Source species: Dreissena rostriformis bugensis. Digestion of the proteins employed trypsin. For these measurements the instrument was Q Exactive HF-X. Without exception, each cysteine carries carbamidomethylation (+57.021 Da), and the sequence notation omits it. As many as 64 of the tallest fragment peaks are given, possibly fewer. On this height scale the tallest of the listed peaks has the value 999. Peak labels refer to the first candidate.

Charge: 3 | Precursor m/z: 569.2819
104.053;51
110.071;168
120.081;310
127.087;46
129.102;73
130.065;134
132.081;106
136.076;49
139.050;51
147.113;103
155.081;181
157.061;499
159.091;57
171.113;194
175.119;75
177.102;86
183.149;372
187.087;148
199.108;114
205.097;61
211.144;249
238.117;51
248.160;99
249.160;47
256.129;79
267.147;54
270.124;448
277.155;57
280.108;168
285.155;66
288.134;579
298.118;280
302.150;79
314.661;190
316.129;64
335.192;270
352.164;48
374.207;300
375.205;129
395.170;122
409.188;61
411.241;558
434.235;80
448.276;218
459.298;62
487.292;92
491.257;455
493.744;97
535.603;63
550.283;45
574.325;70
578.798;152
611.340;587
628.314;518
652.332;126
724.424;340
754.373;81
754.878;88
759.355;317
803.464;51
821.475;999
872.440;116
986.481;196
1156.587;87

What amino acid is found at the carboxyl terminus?
R, that is, arginine.

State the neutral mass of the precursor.
1704.824 Da [(m/z − 1.00728) × 3].

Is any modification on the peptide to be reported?
No, none.

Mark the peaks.
175.119 is y1 +R; 434.235 is y4 +SAT; 491.257 is y5 +G; 628.314 is y6 +H; 314.661 is y6^2; 759.355 is y7 +M; 872.440 is y8 +L; 986.481 is y9 +N; 493.744 is y9^2; 550.283 is y10^2 +I; 1156.587 is y11 +G; 578.798 is y11^2; 652.332 is y12^2 +F; 754.373 is y14^2 +GF; 535.603 is y15^3 +P; 199.108 is b2 +TP; 256.129 is b3 +G; 238.117 is b3-18; 171.113 is a2; 285.155 is internal GIN; 302.150 is internal PGF; 352.164 is internal GFF; 409.188 is internal GFFG; 104.053 is imm M; 110.071 is imm H; 120.081 is imm F; 754.878 is y14^2 iso1

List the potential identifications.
{"TPGFFGINLMHGSATR": "90%"}